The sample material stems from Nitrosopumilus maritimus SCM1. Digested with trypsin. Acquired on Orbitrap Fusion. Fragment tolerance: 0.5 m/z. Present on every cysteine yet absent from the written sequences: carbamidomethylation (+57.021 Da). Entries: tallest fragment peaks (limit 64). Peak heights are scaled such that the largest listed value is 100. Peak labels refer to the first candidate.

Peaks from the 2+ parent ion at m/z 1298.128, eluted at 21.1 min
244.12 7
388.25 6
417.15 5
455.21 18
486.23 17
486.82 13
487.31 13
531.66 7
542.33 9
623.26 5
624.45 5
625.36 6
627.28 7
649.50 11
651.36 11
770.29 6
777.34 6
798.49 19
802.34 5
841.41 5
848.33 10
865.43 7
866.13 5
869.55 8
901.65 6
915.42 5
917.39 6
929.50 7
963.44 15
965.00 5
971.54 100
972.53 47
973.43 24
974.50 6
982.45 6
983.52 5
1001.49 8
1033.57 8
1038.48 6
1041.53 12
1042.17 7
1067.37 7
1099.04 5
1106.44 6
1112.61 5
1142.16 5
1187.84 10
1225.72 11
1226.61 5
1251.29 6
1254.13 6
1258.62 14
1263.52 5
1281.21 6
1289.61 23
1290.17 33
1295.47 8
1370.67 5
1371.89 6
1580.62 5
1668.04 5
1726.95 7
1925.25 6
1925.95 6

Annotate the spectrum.
244.12 -> y2+, 455.21 -> y4+, 542.33 -> y5+, 770.29 -> y7+, 869.55 -> y8+, 1225.72 -> y11+, 1041.53 -> y18++, 1142.16 -> y20++, 651.36 -> b6+, 798.49 -> b7+, 929.50 -> b8+, 1370.67 -> b12+, 1726.95 -> b15+, 982.45 -> b9-H2O+, 1112.61 -> b10-NH3+, 486.23 -> a5+, 1226.61 -> y11+ isotope

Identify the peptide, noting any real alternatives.
VNVSNHFMAEQINNQVNNSPNPK, 99%

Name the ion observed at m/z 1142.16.
The peak at m/z 1142.16 belongs to y20++, i.e. the last 20 residues (SNHFMAEQINNQVNNSPNPK), charge 2+.

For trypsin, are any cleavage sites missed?
There are none.